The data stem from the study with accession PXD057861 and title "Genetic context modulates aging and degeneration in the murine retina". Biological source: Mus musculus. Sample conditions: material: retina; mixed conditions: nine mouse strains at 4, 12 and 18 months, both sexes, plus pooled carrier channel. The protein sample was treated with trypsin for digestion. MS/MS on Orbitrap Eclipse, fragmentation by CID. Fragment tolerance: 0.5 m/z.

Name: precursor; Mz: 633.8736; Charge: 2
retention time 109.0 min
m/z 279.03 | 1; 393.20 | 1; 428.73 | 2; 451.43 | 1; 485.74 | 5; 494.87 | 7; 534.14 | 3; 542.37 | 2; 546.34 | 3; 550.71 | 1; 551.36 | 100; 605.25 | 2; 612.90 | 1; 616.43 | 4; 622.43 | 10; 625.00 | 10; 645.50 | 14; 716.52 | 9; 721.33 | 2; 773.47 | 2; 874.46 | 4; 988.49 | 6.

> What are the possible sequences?
(+304.21)-QIVAGTNLF
Estimated probability: 99%

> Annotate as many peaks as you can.
393.20,y3
551.36,y5
622.43,y6
546.34,b2
645.50,b3
716.52,b4
773.47,b5
874.46,b6
988.49,b7
534.14,y5-NH3
605.25,y6-NH3
625.00,p-H2O++

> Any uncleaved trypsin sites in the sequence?
None were missed.

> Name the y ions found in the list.
y3, y5 and y6.

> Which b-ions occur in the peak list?
b2, b3, b4, b5, b6 and b7.

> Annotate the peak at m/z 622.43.
The signal at m/z 622.43 is annotated y6: the last 6 residues (AGTNLF), charge 1+.